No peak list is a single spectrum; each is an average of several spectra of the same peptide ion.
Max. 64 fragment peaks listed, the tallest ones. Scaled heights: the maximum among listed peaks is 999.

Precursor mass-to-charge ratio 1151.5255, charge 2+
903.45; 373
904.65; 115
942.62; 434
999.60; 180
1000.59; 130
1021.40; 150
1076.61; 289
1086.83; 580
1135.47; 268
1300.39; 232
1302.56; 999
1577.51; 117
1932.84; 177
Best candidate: (+28.03)-LSSSPQC(+57.02)TLSGSS(+79.97)PPVGS(+79.97)LPK(+28.03) [less likely]; or (+28.03)-LSSS(+79.97)PQC(+57.02)TLSGSSPPVGS(+79.97)LPK(+28.03) [less likely]; or (+28.03)-LSSS(+79.97)PQC(+57.02)TLSGSS(+79.97)PPVGSLPK(+28.03) [less likely]
The site of the modification is ambiguous.
Fragment annotation (top candidate): b13-H3PO4 1302.56 | y12 1300.39 | b19-H3PO4 1932.84 | b15-NH3 1577.51

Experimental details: This one is from Arabidopsis thaliana. Fragmentation type: CID. MS2 resolution: low (0.5 m/z tolerance).